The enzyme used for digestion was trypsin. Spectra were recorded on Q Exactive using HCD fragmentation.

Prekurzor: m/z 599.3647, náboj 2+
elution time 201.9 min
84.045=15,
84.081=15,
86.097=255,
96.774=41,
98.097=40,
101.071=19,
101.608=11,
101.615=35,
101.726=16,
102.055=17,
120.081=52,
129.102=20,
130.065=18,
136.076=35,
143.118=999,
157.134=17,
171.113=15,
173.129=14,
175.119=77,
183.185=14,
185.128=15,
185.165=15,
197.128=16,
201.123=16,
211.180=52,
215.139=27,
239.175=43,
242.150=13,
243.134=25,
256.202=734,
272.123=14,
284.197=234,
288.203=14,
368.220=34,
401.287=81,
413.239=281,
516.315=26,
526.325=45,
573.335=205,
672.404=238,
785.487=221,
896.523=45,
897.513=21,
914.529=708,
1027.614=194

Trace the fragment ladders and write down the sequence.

At charge 2+, a precursor m/z of 599.3647 gives a neutral mass of 1196.715 Da.

y-ion series, C-terminus onward, starting at 19.018 (water plus a proton):
y1 175.119: +156.101 = R
y2 288.203: +113.084 = L/I
y3 401.287: +113.084 = L/I
y4 516.315: +115.028 = D
y5 573.335: +57.020 = G
y6 672.404: +99.069 = V
y7 785.487: +113.083 = L/I
y8 914.529: +129.042 = E
y9 1027.614: +113.085 = L/I
End of the y ladder to MH+: 170.11 = L/I with the terminal +57.02

The b ions, taken from the N-terminus, build up from a proton (1.007):
b1 171.113: +170.106 = L/I with the terminal +57.02
b2 284.197: +113.084 = L/I
b3 413.239: +129.042 = E
b4 526.325: +113.086 = L/I

Peptide matched to the spectrum: [Carbamidomethyl]-ILEIVGDILR, computed mass 1196.713 Da. The mass differences alone cannot distinguish L from I.

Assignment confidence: high, 85%
Peak annotations: y1 175.12 | y2 288.20 | y3 401.29 | y4 516.32 | y5 573.34 | y6 672.40 | y7 785.49 | y8 914.53 | y9 1027.61 | b1 171.11 | b2 284.20 | b3 413.24 | b4 526.33 | y8-H2O 896.52 | a1 143.12 | a2 256.20 | LE-CO internal 215.14 | LE internal 243.13 | VGD internal 272.12 | imm E-H2O 84.05 | imm L/I 86.10 | imm E 102.06